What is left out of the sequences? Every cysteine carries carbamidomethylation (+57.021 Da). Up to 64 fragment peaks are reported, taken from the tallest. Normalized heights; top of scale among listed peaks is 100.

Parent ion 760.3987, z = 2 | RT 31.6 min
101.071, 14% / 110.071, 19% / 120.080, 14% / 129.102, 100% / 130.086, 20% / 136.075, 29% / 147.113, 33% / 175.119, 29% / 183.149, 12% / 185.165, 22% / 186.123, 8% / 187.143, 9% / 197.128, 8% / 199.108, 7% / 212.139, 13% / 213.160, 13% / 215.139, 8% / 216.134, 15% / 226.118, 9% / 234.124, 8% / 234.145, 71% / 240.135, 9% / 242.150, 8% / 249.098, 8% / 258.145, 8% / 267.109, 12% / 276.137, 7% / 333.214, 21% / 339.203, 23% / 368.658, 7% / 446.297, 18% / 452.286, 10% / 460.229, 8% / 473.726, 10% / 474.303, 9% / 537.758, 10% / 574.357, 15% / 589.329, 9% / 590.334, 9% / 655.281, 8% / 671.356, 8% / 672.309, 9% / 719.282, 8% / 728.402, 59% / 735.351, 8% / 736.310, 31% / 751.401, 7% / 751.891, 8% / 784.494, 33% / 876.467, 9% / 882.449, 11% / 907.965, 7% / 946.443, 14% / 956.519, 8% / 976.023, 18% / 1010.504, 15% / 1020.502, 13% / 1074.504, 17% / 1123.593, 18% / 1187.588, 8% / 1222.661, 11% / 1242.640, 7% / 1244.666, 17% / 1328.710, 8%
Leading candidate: KM[+15.9949]NW[+31.9898]QPIQLVSK
ID confidence: 85%
Competing matches: anything else (confidence 15%)
Modifications: oxidation on M2 and dioxidation on W4
Formula: C67H110N18O20S
Calculated mass: 1518.7864 Da
Precursor error: -2.4 ppm
Intensity explained: 63%
Bonds covered: 7 of 11
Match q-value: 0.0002
Measured neutral mass: 1518.783 Da
Fragment ions:
* 147.113 = y1
* 234.145 = y2
* 333.214 = y3
* 446.297 = y4
* 574.357 = y5
* 784.494 = y7
* 1244.666 = y10
* 276.137 = b2
* 736.310 = b5
* 946.443 = b7
* 473.726 = b7²⁺
* 1074.504 = b8
* 537.758 = b8²⁺
* 1187.588 = b9
* 129.102 = y1-H2O
* 130.086 = y1-NH3
* 216.134 = y2-H2O
* 212.139 = b2-CH4SO
* 672.309 = b5-CH4SO
* 719.282 = b5-NH3
* 882.449 = b7-CH4SO
* 1010.504 = b8-CH4SO
* 1123.593 = b9-CH4SO
* 1222.661 = b10-CH4SO
* 728.402 = p-CH4SO²⁺
* 751.401 = p-H2O²⁺
* 751.891 = p-NH3²⁺
* 339.203 = int QPI
* 452.286 = int PIQL
* 101.071 = imm. Q

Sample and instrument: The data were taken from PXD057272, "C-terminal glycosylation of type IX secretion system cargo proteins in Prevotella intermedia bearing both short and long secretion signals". Species sampled: Prevotella intermedia ATCC 25611 = DSM 20706. Sample conditions: strain: ATCC 25611; medium: brain-heart infusion and tryptic soy broth with hemin, vitamin K and cysteine; time: 24 h growth. The digesting enzyme was trypsin. MS used: Orbitrap Fusion Lumos.